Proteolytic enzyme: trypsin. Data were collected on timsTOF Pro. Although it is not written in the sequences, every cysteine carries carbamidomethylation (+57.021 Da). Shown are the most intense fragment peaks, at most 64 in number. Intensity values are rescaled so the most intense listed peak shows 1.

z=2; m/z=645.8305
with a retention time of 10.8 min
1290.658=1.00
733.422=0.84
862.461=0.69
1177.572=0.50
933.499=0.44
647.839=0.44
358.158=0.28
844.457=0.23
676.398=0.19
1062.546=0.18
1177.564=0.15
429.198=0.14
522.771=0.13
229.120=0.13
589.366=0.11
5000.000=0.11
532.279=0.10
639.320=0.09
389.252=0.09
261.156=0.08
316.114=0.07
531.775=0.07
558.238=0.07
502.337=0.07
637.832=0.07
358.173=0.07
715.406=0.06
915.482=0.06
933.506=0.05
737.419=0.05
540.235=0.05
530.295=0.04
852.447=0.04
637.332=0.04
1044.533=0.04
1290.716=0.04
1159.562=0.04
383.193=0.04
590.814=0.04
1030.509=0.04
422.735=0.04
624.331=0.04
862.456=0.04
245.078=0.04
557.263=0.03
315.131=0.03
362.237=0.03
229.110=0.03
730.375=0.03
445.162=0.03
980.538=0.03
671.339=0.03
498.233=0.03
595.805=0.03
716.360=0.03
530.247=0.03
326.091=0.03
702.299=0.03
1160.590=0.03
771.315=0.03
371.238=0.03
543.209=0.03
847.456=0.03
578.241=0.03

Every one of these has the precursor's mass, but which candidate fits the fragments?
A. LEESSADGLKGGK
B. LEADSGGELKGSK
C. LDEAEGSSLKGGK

Answer C: LDEAEGSSLKGGK. For the b and y ions, the match counts are 5 for A, 3 for B and 17 for C.

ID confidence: 0.99
Identified fragments:
ion	m/z
b2	229.120
internal DE	245.078
y3	261.156
internal DEA	316.114
b3	358.158
y4-H2O	371.238
y4	389.252
y9-H2O²⁺	422.735
b4	429.198
y5	502.337
y11-H2O²⁺	522.771
a5	530.247
y11²⁺	531.775
b5-H2O	540.235
b5	558.238
y6	589.366
y7	676.398
b7	702.299
y8-H2O	715.406
y8	733.422
b8-H2O	771.315
y9-H2O	844.457
y9	862.461
y10-H2O	915.482
y10	933.499
b10	1030.509
y11-H2O	1044.533
y11	1062.546
y12-H2O	1159.562
y12	1177.572
precursor	1290.658